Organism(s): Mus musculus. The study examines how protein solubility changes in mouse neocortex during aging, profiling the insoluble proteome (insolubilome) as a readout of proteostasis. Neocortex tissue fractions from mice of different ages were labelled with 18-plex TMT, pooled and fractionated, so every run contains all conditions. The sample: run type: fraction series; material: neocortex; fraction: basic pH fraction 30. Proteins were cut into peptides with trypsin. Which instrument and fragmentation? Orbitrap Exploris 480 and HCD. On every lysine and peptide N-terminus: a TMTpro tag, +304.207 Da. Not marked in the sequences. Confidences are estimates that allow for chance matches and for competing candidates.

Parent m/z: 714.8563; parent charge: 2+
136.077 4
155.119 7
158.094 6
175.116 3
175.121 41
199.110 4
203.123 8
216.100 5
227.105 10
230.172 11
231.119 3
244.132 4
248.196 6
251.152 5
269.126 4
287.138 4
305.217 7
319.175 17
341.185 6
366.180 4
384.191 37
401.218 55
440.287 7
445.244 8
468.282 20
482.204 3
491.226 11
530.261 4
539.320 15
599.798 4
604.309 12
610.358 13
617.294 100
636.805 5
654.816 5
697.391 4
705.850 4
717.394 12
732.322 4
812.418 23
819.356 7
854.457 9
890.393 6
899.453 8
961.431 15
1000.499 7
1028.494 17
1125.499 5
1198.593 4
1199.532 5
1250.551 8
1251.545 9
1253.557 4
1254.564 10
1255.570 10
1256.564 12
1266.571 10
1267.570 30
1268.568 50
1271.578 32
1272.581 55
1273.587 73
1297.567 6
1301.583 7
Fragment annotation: 175.121 -> y1 +R; 401.218 -> y3 +PE; 530.261 -> y4 +E; 617.294 -> y5 +S; 732.322 -> y6 +D; 819.356 -> y7 +S; 890.393 -> y8 +A; 961.431 -> y9 +A; 468.282 -> b1 +Y; 539.320 -> b2 +A; 610.358 -> b3 +A; 697.391 -> b4 +S; 812.418 -> b5 +D; 899.453 -> b6 +S; 1028.494 -> b7 +E; 158.094 -> y1-NH3; 287.138 -> y2-NH3; 384.191 -> y3-NH3; 440.287 -> a1; 1000.499 -> a7; 705.850 -> prec-H2O^2; 199.110 -> internal EP-CO; 227.105 -> internal EP; 136.077 -> Y immonium; 305.217 -> intact tag
Hits:
#1 YAASDSEPER - 0.99
Elemental formula: C54[13C]7H94N14[15N]2O23 | Calculated monoisotopic mass: 1427.6853 Da | Error: +8.9 ppm | Share of listed intensity explained: 47% | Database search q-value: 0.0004 | Species: Mus musculus | Measured neutral mass: 1427.698 Da | Order not shown by the fragments: P8-E9